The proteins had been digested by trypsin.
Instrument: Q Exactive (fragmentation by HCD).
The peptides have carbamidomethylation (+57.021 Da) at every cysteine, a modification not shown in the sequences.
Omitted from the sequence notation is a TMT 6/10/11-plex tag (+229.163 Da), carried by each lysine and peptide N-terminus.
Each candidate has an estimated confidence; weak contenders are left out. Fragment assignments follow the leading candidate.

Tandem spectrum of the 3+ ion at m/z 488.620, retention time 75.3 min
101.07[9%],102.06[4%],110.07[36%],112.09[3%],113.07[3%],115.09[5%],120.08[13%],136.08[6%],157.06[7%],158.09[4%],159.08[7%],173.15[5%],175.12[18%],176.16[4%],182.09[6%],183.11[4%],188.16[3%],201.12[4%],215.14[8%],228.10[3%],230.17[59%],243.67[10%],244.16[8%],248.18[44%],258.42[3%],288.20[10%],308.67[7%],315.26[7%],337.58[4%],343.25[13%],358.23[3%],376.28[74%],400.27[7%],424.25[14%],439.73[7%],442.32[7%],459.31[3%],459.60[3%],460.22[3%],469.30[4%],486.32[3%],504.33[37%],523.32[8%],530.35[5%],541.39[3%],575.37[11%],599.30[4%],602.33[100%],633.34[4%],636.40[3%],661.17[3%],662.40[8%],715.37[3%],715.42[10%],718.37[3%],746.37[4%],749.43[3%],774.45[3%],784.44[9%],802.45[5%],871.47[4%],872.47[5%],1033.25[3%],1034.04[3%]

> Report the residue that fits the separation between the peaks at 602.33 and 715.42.
The spacing comes out at 113.09. That corresponds to leucine or isoleucine (L/I), residue mass 113.08.

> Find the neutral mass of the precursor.
1462.838 Da, which is the difference m/z − 1.00728 multiplied by 3.

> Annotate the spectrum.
[(376.28, "y1 +K"), (504.33, "y2 +Q"), (575.37, "y3 +A"), (662.40, "y4 +S"), (749.43, "y5 +S"), (343.25, "b1 +L"), (400.27, "b2 +G"), (602.33, "b4 +SD"), (715.42, "b5 +L"), (802.45, "b6 +S"), (486.32, "y2-18"), (244.16, "y2-17^2+"), (469.30, "b3-18"), (784.44, "b6-18"), (871.47, "b7-18"), (315.26, "a1"), (459.31, "a3"), (774.45, "a6"), (159.08, "int(SA)"), (183.11, "int(LS-18)"), (201.12, "int(LS)"), (101.07, "immonium Q"), (230.17, "intact tag"), (872.47, "b7-18 M+1")]

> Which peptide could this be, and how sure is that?
LGSDLSSAQK, 99%

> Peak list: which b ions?
b1, b2, b4, b5 and b6.

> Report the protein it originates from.
Golgin A3 (Golga3, E9QP99), residues 977 to 986.